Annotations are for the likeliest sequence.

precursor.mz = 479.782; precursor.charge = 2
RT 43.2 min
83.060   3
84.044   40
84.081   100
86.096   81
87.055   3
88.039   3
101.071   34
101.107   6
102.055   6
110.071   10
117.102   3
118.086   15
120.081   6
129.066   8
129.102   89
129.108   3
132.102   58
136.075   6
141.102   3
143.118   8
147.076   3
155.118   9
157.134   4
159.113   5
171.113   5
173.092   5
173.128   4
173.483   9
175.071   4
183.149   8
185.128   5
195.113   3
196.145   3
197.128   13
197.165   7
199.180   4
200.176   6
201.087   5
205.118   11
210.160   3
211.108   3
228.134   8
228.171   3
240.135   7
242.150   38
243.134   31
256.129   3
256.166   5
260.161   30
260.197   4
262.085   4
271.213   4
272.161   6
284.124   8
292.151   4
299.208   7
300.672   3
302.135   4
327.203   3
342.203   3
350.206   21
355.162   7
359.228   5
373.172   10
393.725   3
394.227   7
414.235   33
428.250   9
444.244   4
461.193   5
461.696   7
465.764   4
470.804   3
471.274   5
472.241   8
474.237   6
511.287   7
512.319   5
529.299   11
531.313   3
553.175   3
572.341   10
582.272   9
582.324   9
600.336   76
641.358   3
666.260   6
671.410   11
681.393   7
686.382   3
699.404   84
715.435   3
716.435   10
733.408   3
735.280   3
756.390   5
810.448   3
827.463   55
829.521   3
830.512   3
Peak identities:
y(1) +L 132.102
y(2) +Q 260.161
y(3) +V 359.228
y(5) +TA 531.313
b(2) +KV 228.171
b(3) +A 299.208
b(4) +E 428.250
b(5) +T 529.299
b(6) +A 600.336
b(6)++ 300.672
b(7) +V 699.404
b(7)++ 350.206
b(8) +Q 827.463
b(8)++ 414.235
y(2)-H2O 242.150
y(2)-NH3 243.134
y(3)-NH3 342.203
b(2)-H2O 210.160
b(5)-H2O 511.287
b(6)-H2O 582.324
b(7)-H2O 681.393
a(1) 101.107
a(2) 200.176
a(3) 271.213
a(6) 572.341
a(7) 671.410
p-NH3++ 471.274
int VA-CO 143.118
int VA 171.113
int TA 173.092
int AE 201.087
int VQ 228.134
int TAV 272.161
int AET-H2O 284.124
int AET 302.135
int AETA 373.172
E-H2O immonium 84.044
K-NH3 immonium 84.081
L/I immonium 86.096
Q immonium 101.071
E immonium 102.055
Ranked matches:
- KVAETAVQL, 99%
Mods: none
Intensity explained: 69%
Protein: Eukaryotic peptide chain release factor subunit 1 (ETF1, P62495)
Position in protein: 204-212
Protein's organism: Homo sapiens
Probably co-isolated: RLLEEDTPRYM(ox) (3+), giving b(4) 512.319, y(4) 582.272, b(5) 641.358, b(6) 756.390

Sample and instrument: The sample derives from Homo sapiens. HLA-I complexes from SK-N-MC/HLA-A*02:01 cells were immunoprecipitated (bb7.2 then w6/32) and acid-eluted. Peptides were fractionated on monolithic C18 RP-HPLC into pools, then analysed label-free on an Orbitrap Fusion. Sample details: run type: fraction series; strain: SK-N-MC expressing HLA-A*02:01; material: cells; health: Ewing sarcoma; treatment: interferon gamma; dose: 100 IU/mL; time: 24 h; extract: HLA class I peptides (bb7.2 immunoprecipitation); fraction: 9. Data were acquired on peptides that had not been treated with a protease. Mass spectrometer: Orbitrap Fusion. Fragmentation method: HCD.